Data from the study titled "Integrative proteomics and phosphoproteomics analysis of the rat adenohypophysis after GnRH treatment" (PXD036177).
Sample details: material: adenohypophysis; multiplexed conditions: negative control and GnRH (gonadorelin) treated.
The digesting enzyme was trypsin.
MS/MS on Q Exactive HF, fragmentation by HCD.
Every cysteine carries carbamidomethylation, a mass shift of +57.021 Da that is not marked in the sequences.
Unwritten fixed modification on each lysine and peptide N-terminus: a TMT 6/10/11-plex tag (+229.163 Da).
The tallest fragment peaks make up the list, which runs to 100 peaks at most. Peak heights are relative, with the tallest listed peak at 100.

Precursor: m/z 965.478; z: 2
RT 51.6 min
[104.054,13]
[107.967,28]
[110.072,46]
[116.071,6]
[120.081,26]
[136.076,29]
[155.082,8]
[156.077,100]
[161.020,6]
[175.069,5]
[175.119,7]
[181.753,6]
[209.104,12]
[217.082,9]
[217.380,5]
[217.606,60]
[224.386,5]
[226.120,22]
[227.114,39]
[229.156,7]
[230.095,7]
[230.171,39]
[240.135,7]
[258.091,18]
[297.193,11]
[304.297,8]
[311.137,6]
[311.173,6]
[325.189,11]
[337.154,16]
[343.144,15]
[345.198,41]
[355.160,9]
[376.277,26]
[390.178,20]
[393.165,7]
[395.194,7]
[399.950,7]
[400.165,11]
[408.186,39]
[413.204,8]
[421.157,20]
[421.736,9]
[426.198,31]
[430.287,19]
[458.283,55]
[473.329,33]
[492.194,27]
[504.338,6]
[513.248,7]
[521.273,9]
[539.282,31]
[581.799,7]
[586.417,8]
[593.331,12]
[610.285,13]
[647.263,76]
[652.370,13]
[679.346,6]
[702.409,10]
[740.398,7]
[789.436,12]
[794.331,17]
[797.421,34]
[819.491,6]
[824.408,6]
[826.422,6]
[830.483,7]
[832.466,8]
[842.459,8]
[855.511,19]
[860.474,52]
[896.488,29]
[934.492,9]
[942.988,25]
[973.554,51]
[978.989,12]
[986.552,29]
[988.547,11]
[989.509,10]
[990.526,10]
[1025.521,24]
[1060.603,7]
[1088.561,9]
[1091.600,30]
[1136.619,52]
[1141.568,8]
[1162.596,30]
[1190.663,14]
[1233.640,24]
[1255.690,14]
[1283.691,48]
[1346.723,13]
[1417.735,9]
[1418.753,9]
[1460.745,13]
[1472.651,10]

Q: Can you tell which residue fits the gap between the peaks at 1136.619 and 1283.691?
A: The interval measures 147.072 and matches phenylalanine (F), residue mass 147.068.

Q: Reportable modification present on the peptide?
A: No reportable modification.

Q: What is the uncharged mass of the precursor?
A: 1928.941 Da, where the mass equals 2 times (m/z − 1.00728).

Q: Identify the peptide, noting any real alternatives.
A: DIPFSAIYFPCYAH
How sure: 0.99

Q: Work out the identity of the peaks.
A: 156.08 [y1], 227.11 [y2], 390.18 [y3], 647.26 [y5], 794.33 [y6], 345.20 [b1], 458.28 [b2], 702.41 [b4], 789.44 [b5], 860.47 [b6], 973.55 [b7], 1136.62 [b8], 1283.69 [b9], 209.10 [y2-18], 842.46 [b6-18], 430.29 [a2], 1255.69 [a9], 421.16 [int. PCY], 492.19 [int. PCYA], 679.35 [int. PFSAIY], 110.07 [imm. H], 120.08 [imm. F], 136.08 [imm. Y], 230.17 [cleaved tag]